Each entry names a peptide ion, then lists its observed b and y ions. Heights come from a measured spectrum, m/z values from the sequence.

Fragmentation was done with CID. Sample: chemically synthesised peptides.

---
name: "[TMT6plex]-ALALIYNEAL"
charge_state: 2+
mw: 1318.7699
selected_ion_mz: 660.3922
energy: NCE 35
masses: [711.497,609.288,874.560,598.413,722.372,1117.646,446.225,988.603,485.328]
heights: [100,50,45,25,15,15,10,10,5]
assignment: ["b5","y5","b6","b4","y6","b8","y4","b7","b3"]

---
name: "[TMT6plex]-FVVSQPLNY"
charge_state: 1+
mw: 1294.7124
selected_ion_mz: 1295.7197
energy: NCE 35
masses: [790.466,1114.646,575.375,1000.603,476.307,662.407,377.239,506.261,887.519,634.320,919.488]
heights: [100,42,31,23,21,19,7,4,4,2,1]
assignment: ["b5","b8","b3","b7","b2","b4","b1","y4","b6","y5","y8"]

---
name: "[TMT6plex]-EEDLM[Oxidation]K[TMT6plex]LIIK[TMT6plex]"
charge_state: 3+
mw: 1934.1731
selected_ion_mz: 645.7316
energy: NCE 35
masses: [602.444,667.375,489.360,603.282,376.276,488.255,610.833,723.918,724.470,780.460,610.414,715.528,788.991]
heights: [100,59,53,53,29,18,18,18,12,12,6,6,6]
assignment: ["y3","b7^2+","y2","b3","y1","b2","b6^2+","b8^2+","y8^2+","b9^2+","y6^2+","y4","y9^2+"]

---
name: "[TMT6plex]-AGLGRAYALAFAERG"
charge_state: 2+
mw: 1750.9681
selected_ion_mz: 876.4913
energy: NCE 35
masses: [838.975,696.404,660.885,587.351,760.925,1068.547,726.391,1520.842,1173.694,684.435,834.447,997.510,471.313,551.832,1320.763,579.289,1391.800,301.207,358.229,697.881,763.410,1102.657,650.326,989.573,1451.775,528.334,755.473,495.290,918.536,432.220,641.339,459.772,612.828,1281.670,361.183,534.777,1224.648,1394.754]
heights: [100,43,39,31,31,31,28,22,18,16,14,12,11,11,11,10,10,9,9,9,9,9,8,8,7,6,6,5,5,4,4,2,2,2,1,1,1,1]
assignment: ["b14^2+","b12^2+","b11^2+","b10^2+","b13^2+","y10","y14^2+","b13","b10","b5","y8","y9","b3","b9^2+","b11","y5","b12","b1","b2","y13^2+","y7","b9","y6","b8","y14","b4","b6","b8^2+","b7","y4","y12^2+","b7^2+","y11^2+","y12","y3","y10^2+","y11","y13"]

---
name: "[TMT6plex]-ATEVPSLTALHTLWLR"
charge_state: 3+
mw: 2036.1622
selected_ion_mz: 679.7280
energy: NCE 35
masses: [630.366,825.473,688.414,938.557,814.451,587.366,1009.594,1212.704,531.298,474.282,704.409,725.909,932.033,1110.642,413.240,1099.620,927.535,875.490,782.451,505.301,469.782,555.825,1028.583,612.367,753.943,288.203,868.988,1407.811,301.207,1310.758]
heights: [100,89,43,29,22,21,20,20,19,17,17,17,14,14,13,13,12,10,9,8,7,6,6,5,4,3,2,2,1,1]
assignment: ["b4","y6","y5","y7","b6","y4","y8","b10","b3","y3","y12^2+","b12^2+","b15^2+","y9","y6^2+","b9","b7","b14^2+","b13^2+","y8^2+","y7^2+","y9^2+","b8","y10^2+","y13^2+","y2","y15^2+","y12","b1","y11"]